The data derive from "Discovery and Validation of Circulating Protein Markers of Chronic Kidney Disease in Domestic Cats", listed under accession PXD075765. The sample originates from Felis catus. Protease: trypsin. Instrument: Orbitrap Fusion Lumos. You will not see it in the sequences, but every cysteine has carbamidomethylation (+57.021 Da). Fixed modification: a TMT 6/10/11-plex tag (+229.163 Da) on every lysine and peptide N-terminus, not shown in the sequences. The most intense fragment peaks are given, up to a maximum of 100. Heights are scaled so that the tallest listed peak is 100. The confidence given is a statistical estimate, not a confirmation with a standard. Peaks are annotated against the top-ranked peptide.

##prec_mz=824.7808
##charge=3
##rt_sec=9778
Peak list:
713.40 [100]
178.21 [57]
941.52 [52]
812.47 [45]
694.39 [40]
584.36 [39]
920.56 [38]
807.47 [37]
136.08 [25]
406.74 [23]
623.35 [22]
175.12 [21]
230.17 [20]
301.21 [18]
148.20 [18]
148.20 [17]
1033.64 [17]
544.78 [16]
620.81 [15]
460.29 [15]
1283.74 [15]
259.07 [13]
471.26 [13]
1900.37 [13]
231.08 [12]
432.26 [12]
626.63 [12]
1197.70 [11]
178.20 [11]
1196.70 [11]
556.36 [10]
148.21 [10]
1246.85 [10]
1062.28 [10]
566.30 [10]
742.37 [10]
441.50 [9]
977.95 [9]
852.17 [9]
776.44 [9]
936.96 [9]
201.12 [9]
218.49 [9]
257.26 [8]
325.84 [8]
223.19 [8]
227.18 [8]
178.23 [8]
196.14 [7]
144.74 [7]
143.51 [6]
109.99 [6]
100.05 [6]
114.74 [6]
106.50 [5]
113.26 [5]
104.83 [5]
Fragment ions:
* 175.12 = y(1) +R
* 460.29 = y(4) +LTA
* 623.35 = y(5) +Y
* 694.39 = y(6) +A
* 807.47 = y(7) +L
* 920.56 = y(8) +L
* 1033.64 = y(9) +L
* 1196.70 = y(10) +Y
* 1283.74 = y(11) +S
* 301.21 = b(1) +A
* 584.36 = b(4) +PSV
* 713.40 = b(5) +E
* 812.47 = b(6) +V
* 941.52 = b(7) +E
* 556.36 = a(4)
* 227.18 = int. LL
* 136.08 = immonium Y
* 230.17 = intact tag
* 1197.70 = y(10) iso1
Leading candidate: APSVEVEM(+15.99)TSYLLLAYLTAR
Match probability: 0.99
Other candidates: none in contention
Modified residues: oxidation on M8
Explained intensity: 56%
Backbone bonds with an ion: 14 of 19
Taxon: Felis catus
Order not fixed by the main ion series: P2-V4, M8-T9, L17-A19